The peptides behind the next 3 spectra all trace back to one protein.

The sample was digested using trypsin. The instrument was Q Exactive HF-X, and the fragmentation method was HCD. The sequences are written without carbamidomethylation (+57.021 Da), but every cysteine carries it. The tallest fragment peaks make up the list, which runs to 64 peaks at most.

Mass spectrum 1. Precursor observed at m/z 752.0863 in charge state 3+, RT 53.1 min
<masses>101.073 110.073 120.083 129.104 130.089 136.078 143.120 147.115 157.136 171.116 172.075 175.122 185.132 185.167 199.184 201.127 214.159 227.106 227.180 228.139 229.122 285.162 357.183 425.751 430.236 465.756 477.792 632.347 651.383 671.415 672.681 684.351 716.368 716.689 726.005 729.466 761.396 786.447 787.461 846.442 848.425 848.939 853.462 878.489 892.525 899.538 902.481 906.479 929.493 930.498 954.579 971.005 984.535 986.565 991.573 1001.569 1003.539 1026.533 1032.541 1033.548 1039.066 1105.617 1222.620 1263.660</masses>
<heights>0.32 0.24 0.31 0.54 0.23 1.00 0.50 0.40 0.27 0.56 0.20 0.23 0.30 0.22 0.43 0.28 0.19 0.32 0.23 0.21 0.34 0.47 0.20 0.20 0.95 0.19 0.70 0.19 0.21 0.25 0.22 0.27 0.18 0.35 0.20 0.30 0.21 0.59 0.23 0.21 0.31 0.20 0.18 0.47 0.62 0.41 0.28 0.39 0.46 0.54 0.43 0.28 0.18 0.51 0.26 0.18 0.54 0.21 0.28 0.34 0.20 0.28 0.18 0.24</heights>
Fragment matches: y1 at 147.12, y4 at 430.24, y6 at 671.42, y7 at 786.45, y8 at 899.54, y9 at 986.57, y11 at 1263.66, y11(2+) at 632.35, b2 at 229.12, b8 at 878.49, b9 at 991.57, b10 at 1105.62, y1-H2O at 129.10, y1-NH3 at 130.09, a2 at 201.13, H immonium at 110.07, Y immonium at 136.08
Match: LDTLAHNLINYSIDLKPGEK (confident, 99%)

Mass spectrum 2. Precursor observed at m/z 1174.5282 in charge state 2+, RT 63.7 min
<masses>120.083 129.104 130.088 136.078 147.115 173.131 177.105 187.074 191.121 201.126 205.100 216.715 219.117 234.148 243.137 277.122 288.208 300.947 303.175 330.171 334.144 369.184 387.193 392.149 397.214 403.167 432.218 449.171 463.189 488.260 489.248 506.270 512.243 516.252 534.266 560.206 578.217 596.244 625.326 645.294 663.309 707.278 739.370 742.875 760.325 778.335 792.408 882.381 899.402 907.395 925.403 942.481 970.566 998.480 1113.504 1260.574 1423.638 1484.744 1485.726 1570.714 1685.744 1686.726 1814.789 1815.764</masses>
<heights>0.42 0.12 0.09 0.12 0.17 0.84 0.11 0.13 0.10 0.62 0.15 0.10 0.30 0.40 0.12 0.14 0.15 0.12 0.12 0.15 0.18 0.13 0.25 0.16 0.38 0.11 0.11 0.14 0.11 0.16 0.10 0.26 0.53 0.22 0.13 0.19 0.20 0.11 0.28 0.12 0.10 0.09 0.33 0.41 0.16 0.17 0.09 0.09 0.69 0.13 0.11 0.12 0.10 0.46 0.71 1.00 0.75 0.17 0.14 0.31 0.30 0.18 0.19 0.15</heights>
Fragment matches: y1 at 147.12, y2 at 234.15, y3 at 397.21, y4 at 512.24, y5 at 625.33, y6 at 739.37, y7 at 899.40, y8 at 998.48, y9 at 1113.50, y10 at 1260.57, y11 at 1423.64, y12 at 1570.71, y13 at 1685.74, y14 at 1814.79, b2 at 201.13, b3 at 330.17, b4 at 387.19, b5 at 534.27, b6 at 663.31, b7 at 778.34, b8 at 925.40, y1-H2O at 129.10, y1-NH3 at 130.09, y7-NH3 at 882.38, b4-H2O at 369.18, b5-H2O at 516.25, b6-H2O at 645.29, b7-H2O at 760.33, b8-H2O at 907.40, a2 at 173.13, a5 at 506.27, GF-CO internal at 177.11, EG internal at 187.07, GF internal at 205.10, LE internal at 243.14, FE internal at 277.12, EGF internal at 334.14, FED internal at 392.15, GFED internal at 449.17, EGFE internal at 463.19, F immonium at 120.08, Y immonium at 136.08
Match: SLEGFEDFYFDVCNLDYSK (confident, 99%)

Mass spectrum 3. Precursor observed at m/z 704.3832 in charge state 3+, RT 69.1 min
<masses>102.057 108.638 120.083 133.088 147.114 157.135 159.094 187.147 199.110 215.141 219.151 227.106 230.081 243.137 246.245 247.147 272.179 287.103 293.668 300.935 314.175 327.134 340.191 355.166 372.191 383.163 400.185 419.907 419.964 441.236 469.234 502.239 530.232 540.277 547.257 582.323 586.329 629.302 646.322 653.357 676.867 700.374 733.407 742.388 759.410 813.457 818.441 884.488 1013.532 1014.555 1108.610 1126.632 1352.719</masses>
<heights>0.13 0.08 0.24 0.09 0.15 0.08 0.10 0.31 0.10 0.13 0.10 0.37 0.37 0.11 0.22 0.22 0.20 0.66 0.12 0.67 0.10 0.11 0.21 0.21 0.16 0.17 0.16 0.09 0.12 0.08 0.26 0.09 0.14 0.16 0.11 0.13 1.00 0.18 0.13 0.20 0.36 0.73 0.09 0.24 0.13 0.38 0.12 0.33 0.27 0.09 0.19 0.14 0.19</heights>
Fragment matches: y1 at 147.11, y5 at 586.33, y5(2+) at 293.67, y6 at 700.37, y7 at 813.46, y8 at 884.49, y9 at 1013.53, y10 at 1126.63, y12 at 1352.72, y12(2+) at 676.87, y13(2+) at 733.41, b2 at 230.08, b3 at 287.10, b4 at 400.19, b5 at 547.26, b6 at 646.32, b7 at 759.41, y10-H2O at 1108.61, b4-NH3 at 383.16, b5-NH3 at 530.23, b6-NH3 at 629.30, b7-NH3 at 742.39, a4 at 372.19, PE-CO internal at 199.11, EL-CO internal at 215.14, FV-CO internal at 219.15, PE internal at 227.11, EL internal at 243.14, FV internal at 247.15, LEA internal at 314.18, NPD internal at 327.13, LPE internal at 340.19, PELE internal at 469.23, PELEA internal at 540.28, PELEAL internal at 653.36, E immonium at 102.06, F immonium at 120.08
Match: DNGLFVLPELEALNPDNLK (confident, 99%)

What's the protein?
Aminopeptidase (BTBSAS_200005, A0A1D2L015, Brochothrix thermosphacta).

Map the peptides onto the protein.
LDTLAHNLINYSIDLKPGEK (6-25), SLEGFEDFYFDVCNLDYSK (149-167), DNGLFVLPELEALNPDNLK (353-371).

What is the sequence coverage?
Covered residues: 58/371 (16%).